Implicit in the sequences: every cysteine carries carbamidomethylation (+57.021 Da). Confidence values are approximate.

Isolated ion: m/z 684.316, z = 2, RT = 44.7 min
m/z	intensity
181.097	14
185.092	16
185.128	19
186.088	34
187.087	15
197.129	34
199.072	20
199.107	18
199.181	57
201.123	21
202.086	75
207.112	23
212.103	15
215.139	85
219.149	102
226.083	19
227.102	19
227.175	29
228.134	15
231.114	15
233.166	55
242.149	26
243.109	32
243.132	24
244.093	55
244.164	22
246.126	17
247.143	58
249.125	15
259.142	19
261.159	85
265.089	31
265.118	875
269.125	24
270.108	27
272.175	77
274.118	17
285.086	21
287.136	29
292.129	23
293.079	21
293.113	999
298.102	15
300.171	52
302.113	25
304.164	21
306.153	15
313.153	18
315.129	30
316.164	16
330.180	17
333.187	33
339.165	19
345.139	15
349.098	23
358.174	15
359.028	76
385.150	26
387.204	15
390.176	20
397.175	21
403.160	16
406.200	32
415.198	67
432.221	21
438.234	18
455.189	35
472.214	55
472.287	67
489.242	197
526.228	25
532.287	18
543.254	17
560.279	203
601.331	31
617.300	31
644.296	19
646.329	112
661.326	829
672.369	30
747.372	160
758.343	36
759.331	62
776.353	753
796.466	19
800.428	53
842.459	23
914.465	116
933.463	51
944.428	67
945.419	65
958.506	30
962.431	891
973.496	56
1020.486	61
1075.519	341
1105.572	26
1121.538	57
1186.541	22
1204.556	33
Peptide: YEIWDTAGQER - confident
PTMs: none
Formula: C60H86N16O21
Monoisotopic mass: 1366.6153 Da
Explained intensity: 72%
Bond coverage: 9 of 10
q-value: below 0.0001
Species: Leishmania mexicana
Observed mass: 1366.617 Da
Interpreted peaks: int(GQ) (186.088), int(EI-CO) (215.139), int(EI) (243.132), a2 (265.118), int(IW-CO) (272.175), int(WD-CO) (274.118), y2-NH3 (287.136), b2 (293.113), int(IW) (300.171), int(WD) (302.113), y2 (304.164), int(GQE) (315.129), int(DTAG) (345.139), int(TAGQ) (358.174), int(WDT-H2O) (385.150), int(WDT) (403.160), b3 (406.200), y3-NH3 (415.198), y3 (432.221), y4-NH3 (472.214), y4 (489.242), y5-NH3 (543.254), y5 (560.279), y6-NH3 (644.296), y6 (661.326), y7-H2O (758.343), y7-NH3 (759.331), y7 (776.353), y8-H2O (944.428), y8-NH3 (945.419), y8 (962.431), y9 (1075.519), y10-H2O (1186.541), y10 (1204.556)

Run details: The specimen is from Leishmania mexicana MHOM/GT/2001/U1103. Sample details: strain: MHOM/GT/2001/U1103 Cas9 T7; material: flagellar skeletons (axonemes) of promastigotes; genotype: parental (Cas9 T7); extract: detergent- and salt-insoluble flagellar skeleton fraction. Peptides were generated by digestion with trypsin. Spectra were recorded on Q Exactive using HCD fragmentation.